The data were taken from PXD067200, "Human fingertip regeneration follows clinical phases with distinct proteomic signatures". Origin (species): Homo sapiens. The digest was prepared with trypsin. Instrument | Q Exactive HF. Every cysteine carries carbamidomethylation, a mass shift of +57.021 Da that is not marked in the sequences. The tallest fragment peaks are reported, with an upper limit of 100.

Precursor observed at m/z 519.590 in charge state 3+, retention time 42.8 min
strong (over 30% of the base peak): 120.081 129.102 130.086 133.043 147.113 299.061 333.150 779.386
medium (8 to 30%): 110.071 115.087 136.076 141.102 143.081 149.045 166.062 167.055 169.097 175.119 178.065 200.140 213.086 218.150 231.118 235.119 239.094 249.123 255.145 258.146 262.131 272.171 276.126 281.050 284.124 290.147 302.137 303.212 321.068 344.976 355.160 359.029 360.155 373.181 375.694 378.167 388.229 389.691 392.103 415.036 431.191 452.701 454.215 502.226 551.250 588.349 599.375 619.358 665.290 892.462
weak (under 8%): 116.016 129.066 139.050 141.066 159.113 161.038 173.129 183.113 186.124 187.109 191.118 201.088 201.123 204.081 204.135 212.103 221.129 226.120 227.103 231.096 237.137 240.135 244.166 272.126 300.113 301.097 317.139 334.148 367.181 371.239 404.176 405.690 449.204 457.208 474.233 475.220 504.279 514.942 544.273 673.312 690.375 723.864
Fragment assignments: 175.119 y1 +R, 272.171 y2 +P, 371.239 y3 +V, 186.124 y3(2+), 619.358 y5 +TF, 779.386 y6 +C, 892.462 y7 +I, 317.139 b2 +CR, 551.250 b4 +PH, 276.126 b4(2+), 665.290 b5 +N, 333.150 b5(2+), 389.691 b6(2+) +I, 255.145 y2-17, 300.113 b2-17, 133.043 a1, 110.071 imm(H), 120.081 imm(F)
Peptide: CRPHNICTFVPR
How sure: very strong, 99%
Modified residues: only the fixed ones | Formula: C66H105N23O17S2 | Share of listed intensity explained: 27% | Bond coverage: 8 of 11 | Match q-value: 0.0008 | Source protein: Myeloblastin (PRTN3, P24158) | Location: 182-193